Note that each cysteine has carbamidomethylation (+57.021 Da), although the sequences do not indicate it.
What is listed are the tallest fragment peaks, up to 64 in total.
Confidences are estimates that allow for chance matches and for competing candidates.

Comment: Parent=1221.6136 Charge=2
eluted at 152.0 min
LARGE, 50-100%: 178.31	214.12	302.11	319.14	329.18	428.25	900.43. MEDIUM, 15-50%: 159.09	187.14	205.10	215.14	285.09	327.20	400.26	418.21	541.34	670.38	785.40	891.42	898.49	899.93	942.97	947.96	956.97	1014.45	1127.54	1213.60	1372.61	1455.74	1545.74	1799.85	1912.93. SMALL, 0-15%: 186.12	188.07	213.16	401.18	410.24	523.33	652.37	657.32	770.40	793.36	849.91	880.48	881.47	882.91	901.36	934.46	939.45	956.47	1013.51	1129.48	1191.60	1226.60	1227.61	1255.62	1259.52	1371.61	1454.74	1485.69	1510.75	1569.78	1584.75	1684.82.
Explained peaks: y(1) = 205.10 | y(2) = 319.14 | y(3) = 418.21 | b(2) = 215.14 | b(3) = 329.18 | b(4) = 428.25 | b(5) = 541.34 | b(6) = 670.38 | b(7) = 785.40 | b(8) = 898.49 | b(12) = 1255.62 | b(14) = 1454.74 | b(17)^2 = 899.93 | b(18)^2 = 956.47 | y(2)-NH3 = 302.11 | y(3)-NH3 = 401.18 | b(4)-H2O = 410.24 | b(5)-H2O = 523.33 | b(6)-H2O = 652.37 | b(8)-H2O = 880.48 | b(8)-NH3 = 881.47 | b(17)-NH3^2 = 891.42 | b(18)-NH3^2 = 947.96 | a(2) = 187.14 | a(4) = 400.26 | internal NV-CO = 186.12 | internal VL = 213.16 | internal NV = 214.12 | internal LNV = 327.20 | imm. W = 159.09 | b(14) iso1 = 1455.74
Best candidate: TLNVLEDLGDGQKANDDIIVNW
Estimated confidence: firm, 98%
Other possibilities: none
Modifications: none
Theoretical neutral mass: 2441.2074 Da
Precursor error: +2.1 ppm
Share of listed intensity explained: 57%
Cleavages seen: 14 of 21
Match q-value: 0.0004
Protein's organism: Homo sapiens
Precursor neutral mass: 2441.213 Da
Order not shown by the fragments: T1-L2, G9-Q12, K13-A14, N15-D17

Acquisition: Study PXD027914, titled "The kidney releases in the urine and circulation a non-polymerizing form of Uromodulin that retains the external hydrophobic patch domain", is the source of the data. The sample analysed here came from Homo sapiens. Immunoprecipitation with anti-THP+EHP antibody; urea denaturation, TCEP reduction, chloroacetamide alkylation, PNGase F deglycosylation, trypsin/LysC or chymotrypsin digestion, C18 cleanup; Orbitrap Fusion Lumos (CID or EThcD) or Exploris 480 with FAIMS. The sample: method: Orbitrap Fusion Lumos, chymotrypsin digest, EThcD. The proteins were cleaved with chymotrypsin. How were the ions fragmented? By HCD.